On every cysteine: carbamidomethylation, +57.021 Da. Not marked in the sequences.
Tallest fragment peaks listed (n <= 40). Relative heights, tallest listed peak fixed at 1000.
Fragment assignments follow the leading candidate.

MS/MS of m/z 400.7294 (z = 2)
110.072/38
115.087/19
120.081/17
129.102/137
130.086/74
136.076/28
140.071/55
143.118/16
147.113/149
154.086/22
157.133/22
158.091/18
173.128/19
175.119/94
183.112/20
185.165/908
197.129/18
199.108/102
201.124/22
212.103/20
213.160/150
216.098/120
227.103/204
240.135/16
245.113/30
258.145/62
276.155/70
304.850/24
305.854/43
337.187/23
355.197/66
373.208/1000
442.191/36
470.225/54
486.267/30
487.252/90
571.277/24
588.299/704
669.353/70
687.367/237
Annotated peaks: 147.113 (y(1) +K), 276.155 (y(2) +E), 373.208 (y(3) +P), 487.252 (y(4) +N), 588.299 (y(5) +T), 687.367 (y(6) +V), 213.160 (b(2) +LV), 129.102 (y(1)-18), 130.086 (y(1)-17), 258.145 (y(2)-18), 355.197 (y(3)-18), 470.225 (y(4)-17), 571.277 (y(5)-17), 669.353 (y(6)-18), 185.165 (a(2)), 173.128 (internal VT-28), 183.112 (internal VT-18), 199.108 (internal PE-28), 201.124 (internal VT), 212.103 (internal NP), 216.098 (internal TN), 227.103 (internal PE), 442.191 (internal TNPE)
Possible sequences:
1) LVTNPEK (prob. 99%)
Precursor mass error: +0.3 ppm; Share of listed intensity explained: 89%

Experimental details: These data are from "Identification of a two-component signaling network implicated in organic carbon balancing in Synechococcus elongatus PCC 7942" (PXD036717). Organism: Synechococcus elongatus PCC 7942 = FACHB-805. Recorded for this sample: strain: PCC 7942; material: cells; genotype: sucrose export strain (CscB-SPS); extract: streptavidin-enriched biotinylated proteins; comparison: ManS-APEX2 bait versus parent strain without fusion. Proteolysis was carried out with trypsin. The peptides were measured on Q Exactive. Multiply charged fragments may be listed at their singly charged m/z, since the data were charge-deconvoluted.